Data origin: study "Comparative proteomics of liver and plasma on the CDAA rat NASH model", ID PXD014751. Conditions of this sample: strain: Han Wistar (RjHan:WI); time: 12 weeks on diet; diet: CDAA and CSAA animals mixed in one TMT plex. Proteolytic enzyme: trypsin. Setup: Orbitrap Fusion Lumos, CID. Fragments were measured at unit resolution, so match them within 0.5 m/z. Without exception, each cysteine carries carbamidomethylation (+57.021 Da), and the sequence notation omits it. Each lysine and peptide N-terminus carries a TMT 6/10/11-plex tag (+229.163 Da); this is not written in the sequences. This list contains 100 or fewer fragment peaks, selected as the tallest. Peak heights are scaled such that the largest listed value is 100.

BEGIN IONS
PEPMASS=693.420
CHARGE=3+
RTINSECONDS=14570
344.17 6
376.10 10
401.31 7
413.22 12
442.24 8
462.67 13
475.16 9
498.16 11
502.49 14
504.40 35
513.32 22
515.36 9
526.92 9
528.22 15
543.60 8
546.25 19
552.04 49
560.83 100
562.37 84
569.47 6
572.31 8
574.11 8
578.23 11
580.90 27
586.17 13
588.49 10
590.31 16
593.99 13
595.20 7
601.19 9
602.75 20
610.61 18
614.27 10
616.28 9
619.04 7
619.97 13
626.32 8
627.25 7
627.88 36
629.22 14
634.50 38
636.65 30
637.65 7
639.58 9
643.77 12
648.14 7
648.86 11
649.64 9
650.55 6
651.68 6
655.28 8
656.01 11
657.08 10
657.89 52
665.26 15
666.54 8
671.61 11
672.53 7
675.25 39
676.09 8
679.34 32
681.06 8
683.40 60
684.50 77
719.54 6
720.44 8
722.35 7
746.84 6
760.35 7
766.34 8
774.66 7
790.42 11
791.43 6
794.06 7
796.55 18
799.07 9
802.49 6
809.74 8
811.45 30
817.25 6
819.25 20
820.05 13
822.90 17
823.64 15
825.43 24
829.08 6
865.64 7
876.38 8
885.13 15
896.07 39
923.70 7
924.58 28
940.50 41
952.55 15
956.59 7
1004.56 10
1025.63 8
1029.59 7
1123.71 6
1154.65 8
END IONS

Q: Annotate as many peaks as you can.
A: 401.31 (y3), 515.36 (y4), 683.40 (y6), 811.45 (y7), 940.50 (y8), 1154.65 (y10), 825.43 (b6), 924.58 (b7), 1025.63 (b8), 513.32 (b8^2), 634.50 (b10^2), 896.07 (b15^2), 952.55 (b16^2), 504.40 (b8-H2O^2), 560.83 (b9-H2O^2)

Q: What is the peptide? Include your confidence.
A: ALQALVVTLEQPANLLR
Est. probability: 99%

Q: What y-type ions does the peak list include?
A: y3, y4, y6, y7, y8 and y10.

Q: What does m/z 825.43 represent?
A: The annotation at m/z 825.43 is b6, which stands for the first 6 residues (ALQALV), charge 1+.